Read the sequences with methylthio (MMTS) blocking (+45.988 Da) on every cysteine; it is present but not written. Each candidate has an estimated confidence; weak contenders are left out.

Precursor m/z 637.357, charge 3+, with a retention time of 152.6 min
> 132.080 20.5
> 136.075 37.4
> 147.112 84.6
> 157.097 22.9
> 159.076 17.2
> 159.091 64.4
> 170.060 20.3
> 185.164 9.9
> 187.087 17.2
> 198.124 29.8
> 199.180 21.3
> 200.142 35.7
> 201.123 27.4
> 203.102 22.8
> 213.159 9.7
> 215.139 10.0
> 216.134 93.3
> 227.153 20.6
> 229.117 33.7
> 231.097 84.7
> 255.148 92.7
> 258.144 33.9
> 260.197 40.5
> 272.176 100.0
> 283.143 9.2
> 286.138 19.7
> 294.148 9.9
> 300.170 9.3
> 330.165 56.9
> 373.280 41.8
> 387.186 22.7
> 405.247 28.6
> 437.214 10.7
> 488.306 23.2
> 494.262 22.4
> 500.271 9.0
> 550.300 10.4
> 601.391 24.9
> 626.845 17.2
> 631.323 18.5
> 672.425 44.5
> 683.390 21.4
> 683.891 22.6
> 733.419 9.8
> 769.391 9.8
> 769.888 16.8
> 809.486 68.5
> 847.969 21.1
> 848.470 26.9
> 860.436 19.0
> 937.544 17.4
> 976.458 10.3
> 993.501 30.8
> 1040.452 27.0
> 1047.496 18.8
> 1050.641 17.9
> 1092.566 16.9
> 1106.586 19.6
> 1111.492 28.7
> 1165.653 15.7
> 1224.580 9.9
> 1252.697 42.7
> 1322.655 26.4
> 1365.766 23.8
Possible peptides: {"SKTEVLSDLQHAIDILK": "99%"}
Molecular formula: C84H144N22O28; Calculated mass: 1909.0520 Da; Matched intensity: 43%; Bonds covered: 13 of 16; Protein's organism: Saccharomyces cerevisiae; Neutral mass: 1909.049 Da
What each peak is: {"216.134": "b2", "147.112": "y1", "809.486": "y7", "330.165": "internal-TEV", "672.425": "y6", "1252.697": "y11", "373.280": "y3", "260.197": "y2", "198.124": "b2-H2O", "405.247": "y7++", "848.470": "y15++ isotope", "601.391": "y5", "1365.766": "y12", "488.306": "y4", "683.891": "y12++ isotope", "683.390": "y12++", "847.969": "y15++", "860.436": "b8", "937.544": "y8", "626.845": "y11++", "769.888": "b14++ isotope", "1165.653": "y10", "437.214": "internal-HAID", "769.391": "b14++"}

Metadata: Origin (species): Saccharomyces cerevisiae. Sample details: material: whole cell lysate, affinity pulldown eluate; medium: YPD; time: mid-exponential phase. The proteins were cleaved with trypsin. Tandem mass spectra were obtained on Q Exactive.